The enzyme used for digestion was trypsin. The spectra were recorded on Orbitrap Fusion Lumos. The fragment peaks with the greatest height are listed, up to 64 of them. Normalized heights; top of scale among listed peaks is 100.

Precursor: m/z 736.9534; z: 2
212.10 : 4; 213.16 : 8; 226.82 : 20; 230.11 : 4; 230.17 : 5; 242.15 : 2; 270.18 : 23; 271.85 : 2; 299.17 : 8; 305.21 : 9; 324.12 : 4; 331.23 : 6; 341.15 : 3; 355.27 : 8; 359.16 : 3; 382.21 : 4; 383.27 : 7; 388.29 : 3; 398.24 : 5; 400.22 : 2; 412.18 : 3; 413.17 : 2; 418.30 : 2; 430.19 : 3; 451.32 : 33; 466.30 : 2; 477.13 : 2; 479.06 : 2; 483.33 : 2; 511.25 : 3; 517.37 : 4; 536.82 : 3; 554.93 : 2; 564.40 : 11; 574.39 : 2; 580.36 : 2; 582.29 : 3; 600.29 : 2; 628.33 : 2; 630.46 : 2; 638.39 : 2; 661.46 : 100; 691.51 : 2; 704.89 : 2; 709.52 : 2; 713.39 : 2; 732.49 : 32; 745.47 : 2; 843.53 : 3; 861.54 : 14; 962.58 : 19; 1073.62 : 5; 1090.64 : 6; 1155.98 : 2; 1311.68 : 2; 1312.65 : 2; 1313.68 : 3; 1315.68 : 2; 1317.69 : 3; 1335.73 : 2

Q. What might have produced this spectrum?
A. IVGLQTEAPLK[+304.2071]
Probability correct: 0.99

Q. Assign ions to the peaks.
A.
- 212.10: internal QT-H2O
- 213.16: b2
- 230.11: internal QT
- 242.15: internal LQ
- 270.18: b3
- 299.17: internal GLQ
- 305.21: tag ion
- 341.15: internal QTE-H2O
- 355.27: a4
- 359.16: internal QTE
- 383.27: b4
- 398.24: internal VGLQ
- 400.22: internal GLQT
- 430.19: internal QTEA
- 451.32: y1
- 536.82: y7-H2O++
- 564.40: y2
- 661.46: y3
- 732.49: y4
- 843.53: y5-H2O
- 861.54: y5
- 962.58: y6
- 1073.62: y7-NH3
- 1090.64: y7